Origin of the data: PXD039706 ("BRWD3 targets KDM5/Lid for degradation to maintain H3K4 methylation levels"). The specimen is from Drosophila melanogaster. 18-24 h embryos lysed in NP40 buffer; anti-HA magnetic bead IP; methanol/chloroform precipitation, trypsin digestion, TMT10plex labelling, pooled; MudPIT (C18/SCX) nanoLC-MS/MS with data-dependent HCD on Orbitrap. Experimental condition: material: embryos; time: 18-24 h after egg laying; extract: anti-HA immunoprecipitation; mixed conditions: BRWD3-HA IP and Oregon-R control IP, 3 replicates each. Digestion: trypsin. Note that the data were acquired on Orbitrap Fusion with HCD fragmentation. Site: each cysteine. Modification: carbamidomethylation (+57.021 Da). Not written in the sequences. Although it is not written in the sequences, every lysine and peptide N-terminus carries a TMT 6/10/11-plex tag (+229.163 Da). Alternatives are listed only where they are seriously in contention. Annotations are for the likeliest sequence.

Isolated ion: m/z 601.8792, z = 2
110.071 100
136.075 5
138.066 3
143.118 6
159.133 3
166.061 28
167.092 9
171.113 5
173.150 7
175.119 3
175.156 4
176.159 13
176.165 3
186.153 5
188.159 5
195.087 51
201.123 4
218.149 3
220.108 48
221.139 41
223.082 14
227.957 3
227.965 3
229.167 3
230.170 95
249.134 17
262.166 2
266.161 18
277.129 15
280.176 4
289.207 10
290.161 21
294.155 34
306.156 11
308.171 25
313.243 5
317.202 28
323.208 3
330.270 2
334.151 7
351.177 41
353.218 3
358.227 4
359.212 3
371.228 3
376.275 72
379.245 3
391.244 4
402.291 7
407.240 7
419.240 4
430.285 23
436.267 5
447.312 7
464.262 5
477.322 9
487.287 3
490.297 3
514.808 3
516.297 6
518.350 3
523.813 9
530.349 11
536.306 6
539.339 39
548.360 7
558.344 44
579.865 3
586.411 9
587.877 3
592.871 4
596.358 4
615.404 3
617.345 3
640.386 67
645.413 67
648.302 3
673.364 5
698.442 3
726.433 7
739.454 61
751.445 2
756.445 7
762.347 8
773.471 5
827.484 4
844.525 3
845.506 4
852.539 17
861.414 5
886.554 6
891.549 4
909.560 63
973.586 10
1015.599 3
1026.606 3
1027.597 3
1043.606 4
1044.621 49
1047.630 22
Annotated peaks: [(376.28, "y1"), (477.32, "y2"), (548.36, "y3"), (645.41, "y4"), (323.21, "y4++"), (773.47, "y5"), (886.55, "y6"), (317.20, "b1"), (430.29, "b2"), (558.34, "b3"), (726.43, "b5"), (827.48, "b6"), (756.45, "y5-NH3"), (289.21, "a1"), (402.29, "a2"), (530.35, "a3"), (698.44, "a5"), (592.87, "parent-H2O++"), (230.17, "cleaved tag")]
Match: SLQPATK (0.99)
Modified residues: only the fixed ones
Calculated mass: 1201.7436 Da
Protein match: Titin (sls, Q9I7U4)
Protein positions: 4865-4871
Species: Drosophila melanogaster
Measured neutral mass: 1201.744 Da
Order not shown by the fragments: none